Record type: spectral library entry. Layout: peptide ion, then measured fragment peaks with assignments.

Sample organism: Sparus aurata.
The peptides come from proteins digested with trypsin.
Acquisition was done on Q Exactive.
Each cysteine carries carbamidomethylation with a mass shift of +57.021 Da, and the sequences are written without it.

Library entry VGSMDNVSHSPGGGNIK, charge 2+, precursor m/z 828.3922
120.080 32
129.101 52 a2
130.085 33 y1-NH3
144.332 34
147.112 58 y1
175.118 35
196.449 26
244.127 19 b3
267.148 18
282.892 42
305.180 25
357.248 46
372.184 23
406.226 30
442.008 18
442.033 32
523.256 19
587.211 21 b6-NH3
604.232 27 b6
642.354 100 y7
681.389 17
699.295 21
700.396 19
729.383 55 y8
736.749 18
750.340 21 y15²⁺
751.675 20
763.402 39
778.855 21 y16²⁺
785.808 38
799.423 26
819.382 32 precursor-H2O²⁺
819.881 45 precursor-NH3²⁺
866.439 34 y9
936.459 20
953.474 66 y10
1014.426 42 b10
1281.615 18 y13
1285.624 21
1694.417 22
Assignment confidence: very strong

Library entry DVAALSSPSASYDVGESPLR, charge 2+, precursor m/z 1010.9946
144.331 16
175.117 22 y1
185.091 17 internal-SP
187.106 24 a2
196.447 8
196.455 9
215.101 25 b2
254.159 8
256.127 12 internal-PSA
270.143 16
282.890 18
286.138 71 b3
357.174 73 b4
385.254 13 y3
426.199 9
442.030 13
442.191 19
470.259 25 b5
472.285 13 y4
513.227 15
658.348 24 y6
689.329 8 y13²⁺
757.416 29 y7
785.806 12
919.427 15
1122.533 18 y10
1164.539 9
1165.525 10
1193.570 8 y11
1281.607 9
1377.659 99 y13
1378.660 100 y13 13C
1464.682 25 y14
1466.713 9
1515.700 9
1551.717 71 y15
1664.797 8 y16
1665.797 11 y16 13C
1768.140 12
2017.583 8
Assignment confidence: very strong

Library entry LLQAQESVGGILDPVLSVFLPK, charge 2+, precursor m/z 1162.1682
169.133 11
199.180 10 a2
200.103 20 internal-QA
227.175 12 b2
242.149 17 internal-LQ
244.165 60 y2
258.108 15 internal-QE
282.181 13
283.139 13
310.212 11 internal-PVL
311.134 17 internal-AQE-H2O
313.186 11 internal-LQA
328.161 17 internal-QAQ
329.145 16 internal-AQE
355.233 39 b3
357.249 20 y3
395.264 12
396.222 13
426.269 22 b4
440.177 13
441.246 10 internal-LQAQ
457.202 10 internal-QAQE
504.316 26 y4
554.329 11 b5
643.380 16 internal-PVLSVF
683.367 11 b6
690.418 22 y6
770.403 10 b7
803.501 16 y7
851.461 21 b8-H2O
871.493 12
999.620 100 y9
1114.649 21 y10
1211.704 10
1227.732 47 y11
1397.844 30 y13
1454.856 96 y14
1553.926 17 y15
1640.959 31 y16
1770.002 19 y17
Assignment confidence: very strong

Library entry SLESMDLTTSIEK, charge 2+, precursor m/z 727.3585
101.071 23
102.055 22 imm. E
104.053 12 imm. M
110.071 28
120.080 33
129.102 62 y1-H2O
130.086 23 y1-NH3
136.075 66
143.117 15
147.112 47 y1
155.081 11
169.132 16
173.128 100 a2
175.118 25
183.148 23
186.086 12
197.127 21
199.179 14
201.122 57 b2
209.102 16
211.143 20
215.138 12
218.149 27
240.133 12
242.148 16
268.164 12
355.201 13
403.727 31
470.270 15
661.360 15
662.366 73
678.364 18 y6
709.395 13
746.375 14
806.447 50
845.449 17
906.475 19 y8
1037.514 14 y9
1123.536 48
1124.541 59 y10
Assignment confidence: very strong

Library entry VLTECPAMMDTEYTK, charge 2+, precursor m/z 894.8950
129.102 20 y1-H2O
133.043 22 imm. C(cam)
136.075 9 imm. Y
147.138 10
160.166 9
184.751 9
185.164 31 a2
203.102 17 internal-TE-CO
213.159 34 b2
231.097 16 internal-TE
238.390 9
263.507 10
282.874 13
399.908 12
406.541 10
411.223 13 y3
430.443 10
444.244 14
472.697 11
641.314 12 y5
652.663 12
756.341 14 y6
758.119 10
776.295 12
887.377 20 y7
892.486 14
1089.454 15 y9
1186.511 100 y10
1346.537 26 y11
Assignment confidence: very strong